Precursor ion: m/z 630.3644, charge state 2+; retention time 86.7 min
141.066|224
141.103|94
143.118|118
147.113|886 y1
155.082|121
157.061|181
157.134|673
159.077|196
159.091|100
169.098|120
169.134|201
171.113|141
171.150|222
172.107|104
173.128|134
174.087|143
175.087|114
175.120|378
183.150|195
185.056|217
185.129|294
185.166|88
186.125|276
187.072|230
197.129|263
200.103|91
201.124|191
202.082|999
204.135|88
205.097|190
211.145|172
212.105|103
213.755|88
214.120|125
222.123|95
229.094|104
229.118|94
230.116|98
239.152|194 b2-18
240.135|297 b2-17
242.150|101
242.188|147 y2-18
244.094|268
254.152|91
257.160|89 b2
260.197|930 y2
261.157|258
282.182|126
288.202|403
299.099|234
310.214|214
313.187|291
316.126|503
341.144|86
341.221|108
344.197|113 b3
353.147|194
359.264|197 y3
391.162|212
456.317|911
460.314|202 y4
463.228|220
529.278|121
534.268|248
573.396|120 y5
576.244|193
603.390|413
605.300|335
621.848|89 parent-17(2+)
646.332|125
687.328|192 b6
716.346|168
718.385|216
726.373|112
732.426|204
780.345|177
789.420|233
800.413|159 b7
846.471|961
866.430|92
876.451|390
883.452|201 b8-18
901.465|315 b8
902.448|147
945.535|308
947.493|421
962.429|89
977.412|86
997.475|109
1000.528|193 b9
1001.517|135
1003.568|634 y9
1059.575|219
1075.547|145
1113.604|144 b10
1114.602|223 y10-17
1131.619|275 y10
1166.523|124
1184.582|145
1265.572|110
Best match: KQSDDILTVLK 99%
Modified residues: none
Elemental formula: C55H98N14O19
Calculated mass: 1258.7133 Da
Precursor error: +0.8 ppm
Intensity explained: 24%
Protein match: IQ motif containing GTPase activating protein 2 (Iqgap2, A0A8I6AM38)
Taxon: Rattus norvegicus
Precursor neutral mass: 1258.714 Da
Residues whose order the peaks leave open: D4-I6
Probable second peptide in the scan: SNNVNEFPVLK/2 at m/z 630.83, with b2 202.082, b3 316.126, y4 456.317, y6 732.426, y7 846.471, y8 945.535, y9 1059.575

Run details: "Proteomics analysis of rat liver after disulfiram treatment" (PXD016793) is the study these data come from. This sample is of Rattus norvegicus origin. Conditions of this sample: strain: Sprague-Dawley; material: liver; treatment: none (standard diet alone); dose: 0 mg/kg body weight; medium: standard diet; time: 12 weeks. The proteins were cleaved with trypsin. Spectra from Q Exactive, fragmentation method HCD.